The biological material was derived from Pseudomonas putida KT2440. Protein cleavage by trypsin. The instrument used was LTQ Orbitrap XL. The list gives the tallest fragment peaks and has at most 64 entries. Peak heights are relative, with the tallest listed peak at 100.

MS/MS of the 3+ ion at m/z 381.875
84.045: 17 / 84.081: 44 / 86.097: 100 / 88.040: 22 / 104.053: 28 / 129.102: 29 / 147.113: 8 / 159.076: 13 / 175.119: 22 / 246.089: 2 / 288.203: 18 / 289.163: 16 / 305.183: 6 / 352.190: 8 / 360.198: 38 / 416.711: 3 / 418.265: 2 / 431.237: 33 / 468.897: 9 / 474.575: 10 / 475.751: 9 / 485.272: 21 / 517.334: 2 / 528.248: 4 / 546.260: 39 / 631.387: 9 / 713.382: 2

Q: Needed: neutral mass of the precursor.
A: 1142.603 Da; that is (m/z − 1.00728) times 3.

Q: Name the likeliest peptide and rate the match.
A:
1. KIADGLDAANR [very high]

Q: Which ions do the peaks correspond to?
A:
imm(K-NH3): 84.08
imm(L/I): 86.10
imm(D): 88.04
y(1): 175.12
y(2): 289.16
y(3): 360.20
y(4): 431.24
b(5): 485.27
y(5)-H2O: 528.25
y(5): 546.26
b(7): 713.38

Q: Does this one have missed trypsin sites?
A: The count is 1, after K1.

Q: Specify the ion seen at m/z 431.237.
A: Ion: y(4). m/z: 431.237. Corresponds to the last 4 residues (AANR), charge 1+.

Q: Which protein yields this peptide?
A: ATP synthase subunit b (atpF, Q88BX0), residues 39 to 49.

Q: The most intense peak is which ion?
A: The peak at m/z 86.097 is imm(L/I): the immonium ion of leucine or isoleucine.